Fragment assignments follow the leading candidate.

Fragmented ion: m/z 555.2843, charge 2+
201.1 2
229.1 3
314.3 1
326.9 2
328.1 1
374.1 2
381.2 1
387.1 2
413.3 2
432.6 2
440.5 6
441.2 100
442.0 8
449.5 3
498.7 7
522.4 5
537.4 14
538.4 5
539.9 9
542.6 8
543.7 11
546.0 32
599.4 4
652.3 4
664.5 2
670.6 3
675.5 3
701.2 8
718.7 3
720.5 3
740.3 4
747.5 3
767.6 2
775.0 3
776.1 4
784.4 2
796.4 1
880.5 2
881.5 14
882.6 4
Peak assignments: 314.3 y2, 413.3 y3, 599.4 y4, 670.6 y5, 784.4 y6, 881.5 y7, 441.2 y7^2+, 229.1 b2, 796.4 b7, 652.3 y5-H2O, 767.6 y6-NH3, 546.0 precursor-H2O^2+, 882.6 y7 isotope
Sequence: IDPNAWVER[+10.0083] 99%
Modifications: a heavy SILAC label on R9; Precursor error: -0.0 ppm; Matched intensity: 59%; Bonds covered: 6 of 8; Measured neutral mass: 1108.554 Da; Order not fixed by the main ion series: I1-D2, E8-R9

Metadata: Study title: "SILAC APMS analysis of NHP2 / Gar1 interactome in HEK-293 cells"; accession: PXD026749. The sample analysed here came from Homo sapiens. Conditions of this sample: strain: HEK293 Flp-In T-REx; material: GFP-Trap immunoprecipitate from whole-cell extract; treatment: doxycycline induction of GFP-tagged bait; time: 3 h induction; extract: SDS-PAGE gel slices, in-gel trypsin digest; mixed silac conditions: parental control cells (light), GFP-NHP2 (medium), GFP-GAR1 (heavy). Digest: trypsin. The experiment used LTQ Orbitrap Elite as its mass spectrometer. Fragment tolerance: 0.5 m/z.